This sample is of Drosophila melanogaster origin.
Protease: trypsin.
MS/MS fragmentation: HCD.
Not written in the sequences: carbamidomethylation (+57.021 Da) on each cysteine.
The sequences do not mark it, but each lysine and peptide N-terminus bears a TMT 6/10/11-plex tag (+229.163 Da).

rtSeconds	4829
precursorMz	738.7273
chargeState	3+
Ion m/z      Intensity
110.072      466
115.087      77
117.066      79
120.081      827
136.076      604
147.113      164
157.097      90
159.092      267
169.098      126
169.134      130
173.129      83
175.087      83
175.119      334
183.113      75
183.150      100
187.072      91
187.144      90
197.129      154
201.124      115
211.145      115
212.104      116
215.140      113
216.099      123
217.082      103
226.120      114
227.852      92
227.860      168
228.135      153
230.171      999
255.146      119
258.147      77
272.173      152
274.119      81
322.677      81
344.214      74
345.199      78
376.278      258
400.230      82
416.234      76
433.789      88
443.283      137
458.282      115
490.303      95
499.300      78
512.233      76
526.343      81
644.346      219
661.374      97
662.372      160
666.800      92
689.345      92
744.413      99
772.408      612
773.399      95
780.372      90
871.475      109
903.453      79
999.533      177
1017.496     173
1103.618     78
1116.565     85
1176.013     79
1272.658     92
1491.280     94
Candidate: GEIDQVAGVVNMSWVQPR, probability 90%
Formula: C94[13C]4H157N26[15N]O29S | Share of listed intensity explained: 38% | Observed mass: 2213.160 Da
Ions assigned: 159.092 is imm(W), 175.119 is y1, 228.135 is VAG internal, 230.171 is tag ion, 255.146 is y2-NH3, 272.173 is y2, 400.230 is y3, 416.234 is b2, 499.300 is y4, 644.346 is b4, 744.413 is a5, 772.408 is b5, 871.475 is b6, 903.453 is y7, 999.533 is b8, 1017.496 is y8, 1116.565 is y9, 1272.658 is y11